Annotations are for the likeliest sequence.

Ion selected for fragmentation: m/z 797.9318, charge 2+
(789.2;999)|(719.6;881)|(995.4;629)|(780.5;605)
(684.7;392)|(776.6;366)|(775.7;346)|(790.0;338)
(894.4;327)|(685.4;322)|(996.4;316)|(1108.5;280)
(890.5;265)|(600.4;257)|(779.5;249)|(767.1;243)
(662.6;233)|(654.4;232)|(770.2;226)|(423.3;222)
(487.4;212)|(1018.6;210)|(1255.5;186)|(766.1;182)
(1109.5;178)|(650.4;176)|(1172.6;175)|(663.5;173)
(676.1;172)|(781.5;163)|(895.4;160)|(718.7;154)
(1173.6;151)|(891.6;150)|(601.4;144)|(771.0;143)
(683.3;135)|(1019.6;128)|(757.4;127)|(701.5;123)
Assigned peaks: 423.3 (y3 +M(ox)TR), 650.4 (y5 +NI), 779.5 (y6 +E), 894.4 (y7 +D), 995.4 (y8 +T), 1108.5 (y9 +L), 1255.5 (y10 +F), 684.7 (y11++ +L), 487.4 (b4), 600.4 (b5 +L), 701.5 (b6 +T), 1172.6 (b10), 789.2 (precursor-H2O++), 895.4 (y7 M+1), 996.4 (y8 M+1), 1109.5 (y9 M+1), 1173.6 (b10 M+1)
Sequence: LILFLTDENIM(ox)TR - 0.99
Chemical formula: C71H119N17O22S | Calculated mass: 1593.8436 Da | Precursor error: +3.4 ppm | Intensity explained: 46% | Backbone bonds with an ion: 8 of 12 | Precursor neutral mass: 1593.849 Da | Order taken from the database: N9-I10, M11-R13

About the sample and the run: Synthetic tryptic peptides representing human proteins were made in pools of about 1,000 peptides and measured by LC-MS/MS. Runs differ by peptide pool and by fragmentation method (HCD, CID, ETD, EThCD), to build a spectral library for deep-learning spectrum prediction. Recorded for this sample: run type: standard; material: synthetic tryptic peptide pool. MS2 spectra: CID, acquired on Orbitrap Fusion ETD. Low-resolution MS/MS; allow 0.5 m/z on fragment masses. These are synthetic peptides, not a digest.